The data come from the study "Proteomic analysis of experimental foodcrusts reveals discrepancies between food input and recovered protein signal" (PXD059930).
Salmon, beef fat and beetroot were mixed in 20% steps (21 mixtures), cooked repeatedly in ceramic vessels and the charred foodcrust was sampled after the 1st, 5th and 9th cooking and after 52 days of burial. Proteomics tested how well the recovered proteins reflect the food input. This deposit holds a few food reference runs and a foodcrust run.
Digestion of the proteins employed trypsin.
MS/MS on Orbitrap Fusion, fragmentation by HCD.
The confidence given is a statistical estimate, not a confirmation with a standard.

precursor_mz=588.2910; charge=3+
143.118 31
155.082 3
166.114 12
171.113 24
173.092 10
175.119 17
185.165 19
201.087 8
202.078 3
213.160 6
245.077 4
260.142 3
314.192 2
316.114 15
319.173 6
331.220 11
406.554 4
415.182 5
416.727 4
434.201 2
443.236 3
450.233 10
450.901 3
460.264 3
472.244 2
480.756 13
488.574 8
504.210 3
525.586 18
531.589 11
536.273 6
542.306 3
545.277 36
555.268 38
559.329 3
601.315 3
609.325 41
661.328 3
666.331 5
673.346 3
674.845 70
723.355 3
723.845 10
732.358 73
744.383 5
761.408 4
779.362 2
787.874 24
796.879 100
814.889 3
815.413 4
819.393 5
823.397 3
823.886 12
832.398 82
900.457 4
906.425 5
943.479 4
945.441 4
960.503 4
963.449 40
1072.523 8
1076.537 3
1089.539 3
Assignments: 175.119 -> y1 +R; 331.220 -> y2 +R; 166.114 -> y2++; 460.264 -> y3 +E; 559.329 -> y4 +V; 761.408 -> y6 +AM; 416.727 -> y7++ +A; 960.503 -> y8 +Q; 480.756 -> y8++; 1089.539 -> y9 +E; 545.277 -> y9++; 609.325 -> y10++ +K; 674.845 -> y11++ +M; 732.358 -> y12++ +D; 488.574 -> y12+++; 796.879 -> y13++ +E; 531.589 -> y13+++; 832.398 -> y14++ +A; 555.268 -> y14+++; 171.113 -> b2 +VA; 415.182 -> b4 +ED; 314.192 -> y2-NH3; 443.236 -> y3-NH3; 542.306 -> y4-NH3; 673.346 -> y5-NH3; 744.383 -> y6-NH3; 815.413 -> y7-NH3; 943.479 -> y8-NH3; 472.244 -> y8-NH3++; 1072.523 -> y9-NH3; 536.273 -> y9-H2O++; 666.331 -> y11-NH3++; 723.355 -> y12-H2O++; 723.845 -> y12-NH3++; 787.874 -> y13-H2O++; 823.397 -> y14-H2O++; 823.886 -> y14-NH3++; 143.118 -> a2; 173.092 -> internal AE-CO; 201.087 -> internal AE; 245.077 -> internal ED; 260.142 -> internal MK; 316.114 -> internal AED; 504.210 -> internal EDMK
Proposed peptide: VAEDMKEQAAMVERR
Probability: 99%
Modifications: none
Calculated monoisotopic mass: 1761.8502 Da
Precursor mass error: +0.6 ppm
Intensity explained: 83%
Bond coverage: 13 of 14
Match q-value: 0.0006
Neutral mass: 1761.851 Da
Looks chimeric with: VIGSGTNLDSGR (2+, m/z 588.30): 213.160 -> b2; 319.173 -> y3; 434.201 -> y4; 661.328 -> y6; 819.393 -> y8; 906.425 -> y9; 963.449 -> y10; 1076.537 -> y11